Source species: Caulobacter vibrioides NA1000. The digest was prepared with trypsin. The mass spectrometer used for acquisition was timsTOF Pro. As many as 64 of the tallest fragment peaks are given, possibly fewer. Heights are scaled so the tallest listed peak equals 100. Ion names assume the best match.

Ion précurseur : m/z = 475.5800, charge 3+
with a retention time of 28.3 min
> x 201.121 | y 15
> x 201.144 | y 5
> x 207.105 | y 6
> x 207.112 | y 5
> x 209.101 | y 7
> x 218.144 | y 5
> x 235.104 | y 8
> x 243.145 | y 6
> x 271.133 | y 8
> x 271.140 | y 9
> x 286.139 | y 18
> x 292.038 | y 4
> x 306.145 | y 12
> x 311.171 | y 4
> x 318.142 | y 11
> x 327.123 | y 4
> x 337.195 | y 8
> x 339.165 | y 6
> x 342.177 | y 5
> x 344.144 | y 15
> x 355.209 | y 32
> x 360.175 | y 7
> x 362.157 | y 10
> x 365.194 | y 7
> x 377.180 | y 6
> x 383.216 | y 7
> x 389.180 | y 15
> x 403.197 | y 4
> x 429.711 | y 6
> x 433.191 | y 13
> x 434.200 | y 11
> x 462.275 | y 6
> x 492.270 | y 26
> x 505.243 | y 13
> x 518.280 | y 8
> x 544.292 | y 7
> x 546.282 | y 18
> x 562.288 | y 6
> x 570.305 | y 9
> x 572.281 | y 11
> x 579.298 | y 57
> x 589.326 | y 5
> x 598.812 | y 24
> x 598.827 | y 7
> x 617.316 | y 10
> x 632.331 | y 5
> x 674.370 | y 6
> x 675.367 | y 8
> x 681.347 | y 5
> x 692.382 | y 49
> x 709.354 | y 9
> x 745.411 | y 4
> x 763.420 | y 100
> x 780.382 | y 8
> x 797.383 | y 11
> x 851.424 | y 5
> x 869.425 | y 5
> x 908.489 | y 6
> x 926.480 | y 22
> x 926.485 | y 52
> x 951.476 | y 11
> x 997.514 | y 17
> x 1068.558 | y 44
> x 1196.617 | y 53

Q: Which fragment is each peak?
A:
- 355.209: y3 +HAK
- 492.270: y4 +H
- 579.298: y5 +S
- 692.382: y6 +I
- 763.420: y7 +A
- 926.485: y8 +Y
- 997.514: y9 +A
- 1068.558: y10 +A
- 570.305: y11++ +A
- 1196.617: y12 +G
- 598.812: y12++
- 286.139: b3 +DLG
- 337.195: y3-H2O
- 674.370: y6-H2O
- 745.411: y7-H2O
- 339.165: b4-H2O
- 201.121: a2
- 271.140: internal GAAA
- 306.145: internal AAY
- 344.144: internal SHH-H2O
- 362.157: internal SHH
- 377.180: internal AAAY
- 433.191: internal SHHA

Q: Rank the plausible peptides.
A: {"DLGAAAYAISHHAK": 0.99}

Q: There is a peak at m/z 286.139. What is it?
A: That's b3 at m/z 286.139, in other words the first 3 residues (DLG), charge 1+.